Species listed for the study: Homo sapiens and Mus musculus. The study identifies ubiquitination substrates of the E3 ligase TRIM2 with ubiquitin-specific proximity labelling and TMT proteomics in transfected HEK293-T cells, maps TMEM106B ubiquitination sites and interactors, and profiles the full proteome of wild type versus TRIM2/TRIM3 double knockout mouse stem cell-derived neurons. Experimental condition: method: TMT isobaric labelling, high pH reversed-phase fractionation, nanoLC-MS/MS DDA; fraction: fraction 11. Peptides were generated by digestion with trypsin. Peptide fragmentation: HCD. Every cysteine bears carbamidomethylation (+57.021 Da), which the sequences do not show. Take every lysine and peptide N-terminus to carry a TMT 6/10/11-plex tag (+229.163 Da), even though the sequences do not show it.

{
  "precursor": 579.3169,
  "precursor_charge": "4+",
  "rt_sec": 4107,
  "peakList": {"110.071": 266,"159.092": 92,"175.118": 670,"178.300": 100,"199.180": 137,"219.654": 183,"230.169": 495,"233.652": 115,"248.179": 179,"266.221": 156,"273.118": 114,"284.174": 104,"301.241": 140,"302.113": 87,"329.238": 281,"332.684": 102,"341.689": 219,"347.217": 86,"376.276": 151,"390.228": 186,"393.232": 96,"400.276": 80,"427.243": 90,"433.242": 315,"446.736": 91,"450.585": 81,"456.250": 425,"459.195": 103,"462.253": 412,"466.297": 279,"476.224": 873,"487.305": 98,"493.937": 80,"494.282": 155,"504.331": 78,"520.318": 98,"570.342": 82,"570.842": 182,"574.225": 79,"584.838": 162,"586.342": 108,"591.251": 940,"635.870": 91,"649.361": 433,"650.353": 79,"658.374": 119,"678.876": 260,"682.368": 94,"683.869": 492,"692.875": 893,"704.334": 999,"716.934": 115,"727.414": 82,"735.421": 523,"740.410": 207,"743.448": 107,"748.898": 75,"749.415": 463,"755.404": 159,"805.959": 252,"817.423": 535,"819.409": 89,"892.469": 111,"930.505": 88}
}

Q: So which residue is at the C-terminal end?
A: The residue is arginine (R).

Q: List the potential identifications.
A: VHTDKEESLLLDWDR
Est. probability: 0.99

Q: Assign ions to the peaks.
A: {"110.071": "immonium H", "159.092": "immonium W", "175.118": "y(1)", "230.169": "cleaved tag", "233.652": "b(2)++", "273.118": "y(2)-NH3", "284.174": "b(3)++", "301.241": "a(1)", "302.113": "internal DW", "329.238": "b(1)", "332.684": "b(4)-H2O++", "341.689": "b(4)++", "347.217": "b(5)+++", "390.228": "b(6)+++", "433.242": "b(7)+++", "459.195": "y(3)-NH3", "462.253": "b(8)+++", "466.297": "b(2)", "476.224": "y(3)", "487.305": "internal KE", "520.318": "b(5)++", "574.225": "y(4)-NH3", "584.838": "b(6)++", "591.251": "y(4)", "649.361": "b(7)++", "682.368": "b(4)", "683.869": "b(8)-H2O++", "692.875": "b(8)++", "704.334": "y(5)", "740.410": "b(9)-H2O++", "749.415": "b(9)++", "805.959": "b(10)++", "817.423": "y(6)", "930.505": "y(7)"}

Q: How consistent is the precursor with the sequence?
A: The calculated m/z equals 579.3165; accordingly, the error equals +0.6 ppm.

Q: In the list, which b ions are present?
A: b1, b2, b3, b4, b5, b6, b7, b8, b9 and b10.

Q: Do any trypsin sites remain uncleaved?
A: The enzyme failed to cut after K5, giving a count of 1.